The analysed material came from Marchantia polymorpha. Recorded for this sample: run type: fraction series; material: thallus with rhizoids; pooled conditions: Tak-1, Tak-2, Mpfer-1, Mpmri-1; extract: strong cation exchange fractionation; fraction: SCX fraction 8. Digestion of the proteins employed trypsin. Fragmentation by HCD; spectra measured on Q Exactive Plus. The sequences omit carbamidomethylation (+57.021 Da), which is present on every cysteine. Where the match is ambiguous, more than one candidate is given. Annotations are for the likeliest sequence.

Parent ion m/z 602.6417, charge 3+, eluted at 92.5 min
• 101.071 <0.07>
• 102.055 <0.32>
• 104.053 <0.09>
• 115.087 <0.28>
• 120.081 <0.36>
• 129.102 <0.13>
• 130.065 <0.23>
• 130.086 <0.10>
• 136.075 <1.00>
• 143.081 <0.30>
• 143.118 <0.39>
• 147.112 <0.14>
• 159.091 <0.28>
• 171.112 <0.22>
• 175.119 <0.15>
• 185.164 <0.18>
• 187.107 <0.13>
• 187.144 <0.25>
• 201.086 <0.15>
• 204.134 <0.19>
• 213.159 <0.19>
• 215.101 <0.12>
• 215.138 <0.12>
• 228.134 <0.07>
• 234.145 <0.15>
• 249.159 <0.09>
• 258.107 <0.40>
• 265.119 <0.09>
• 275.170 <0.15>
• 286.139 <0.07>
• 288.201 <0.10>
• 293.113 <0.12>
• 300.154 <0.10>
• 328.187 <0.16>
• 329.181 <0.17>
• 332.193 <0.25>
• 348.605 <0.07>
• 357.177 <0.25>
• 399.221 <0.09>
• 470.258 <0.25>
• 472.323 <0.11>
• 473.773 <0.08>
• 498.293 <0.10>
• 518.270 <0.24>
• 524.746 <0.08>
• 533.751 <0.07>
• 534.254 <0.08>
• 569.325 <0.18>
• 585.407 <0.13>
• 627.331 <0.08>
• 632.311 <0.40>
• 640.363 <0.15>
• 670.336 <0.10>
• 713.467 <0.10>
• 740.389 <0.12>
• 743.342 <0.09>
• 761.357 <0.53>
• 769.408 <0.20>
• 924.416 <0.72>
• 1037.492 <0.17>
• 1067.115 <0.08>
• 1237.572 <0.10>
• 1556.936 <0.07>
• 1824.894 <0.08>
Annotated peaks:
immonium Y 136.075
y(8)+ 924.416
y(7)+ 761.357
y(6)+ 632.311
b(3)+ 258.107
VA-CO internal 143.118
immonium E 102.055
b(2)+ 143.081
immonium W 159.091
a(2)+ 115.087
b(4)+ 357.177
y(4)+ 332.193
b(5)+ 470.258
y(5)+ 518.270
VA internal 171.112
b(8)+ 769.408
VL internal 213.159
y(2)+ 204.134
VL-CO internal 185.164
b(6)+ 569.325
y(9)+ 1037.492
a(4)+ 329.181
DVL internal 328.187
b(7)+ 640.363
AE internal 201.086
y(3)+ 275.170
y(1)+ 147.112
y(1)-H2O+ 129.102
y(2)-NH3+ 187.107
DV internal 215.101
YE internal 293.113
y(1)-NH3+ 130.086
y(11)+ 1237.572
VAE internal 300.154
y(7)-H2O+ 743.342
YE-CO internal 265.119
ADVL internal 399.221
ADV internal 286.139
Suggested sequence: AADVLVAEIYENWGAGK
Confidence in the match: 0.99
Could also be: none in contention
Modifications: none; Calculated monoisotopic mass: 1804.8996 Da; Matched intensity: 75%; Bond coverage: 15 of 16; Precursor neutral mass: 1804.903 Da; Residues whose order the peaks leave open: none